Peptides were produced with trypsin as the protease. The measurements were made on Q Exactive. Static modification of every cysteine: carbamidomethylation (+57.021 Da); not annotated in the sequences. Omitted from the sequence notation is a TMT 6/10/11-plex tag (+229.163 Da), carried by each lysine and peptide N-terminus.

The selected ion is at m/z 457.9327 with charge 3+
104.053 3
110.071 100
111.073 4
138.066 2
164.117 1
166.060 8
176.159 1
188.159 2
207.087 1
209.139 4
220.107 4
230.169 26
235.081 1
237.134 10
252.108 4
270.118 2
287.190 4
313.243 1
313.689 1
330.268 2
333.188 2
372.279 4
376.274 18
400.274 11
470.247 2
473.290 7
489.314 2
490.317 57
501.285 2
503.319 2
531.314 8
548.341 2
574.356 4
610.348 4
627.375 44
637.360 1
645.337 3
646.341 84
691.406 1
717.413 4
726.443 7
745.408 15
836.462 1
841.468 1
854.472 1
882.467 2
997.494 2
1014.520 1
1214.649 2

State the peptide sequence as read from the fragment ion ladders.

The precursor has m/z 457.9327 and charge 3+, which gives a neutral mass of 1370.776 Da.

With water plus a proton (19.018) as the starting point, the y ladder from the C-terminus reads:
y1 376.274: +357.256 = K(+229.16)
y2 490.317: +114.043 = N
y3 627.375: +137.058 = H
y4 726.443: +99.068 = V
y5 841.468: +115.025 = D
Intact peptide (MH+) less the final y ion: 530.32 = a gap, left open

With a proton (1.007) as the starting point, the b ladder from the N-terminus reads:
b1 287.190: +286.183 = G with the terminal +229.16
b2 400.274: +113.084 = L/I
b3 531.314: +131.040 = M
b4 646.341: +115.027 = D
b5 745.408: +99.067 = V
b6 882.467: +137.059 = H
What remains between the final b ion and the whole peptide (MH+, less water)? 471.31 = tentatively K(+229.16) + N, order unknown

So the match is GLMDVHNK, and its mass works out to 1370.775 Da. Caveat: nothing in these steps tells L from I.

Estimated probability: 0.99
Peak labels:
104.053  immonium M
110.071  immonium H
111.073  immonium H iso1
209.139  internal VH-CO
230.169  tag ion
237.134  internal VH
252.108  internal HN
287.190  b1
372.279  a2
376.274  y1
400.274  b2
473.290  y2-NH3
490.317  y2
503.319  a3
531.314  b3
610.348  y3-NH3
627.375  y3
646.341  b4
717.413  a5
726.443  y4
745.408  b5
841.468  y5
854.472  a6
882.467  b6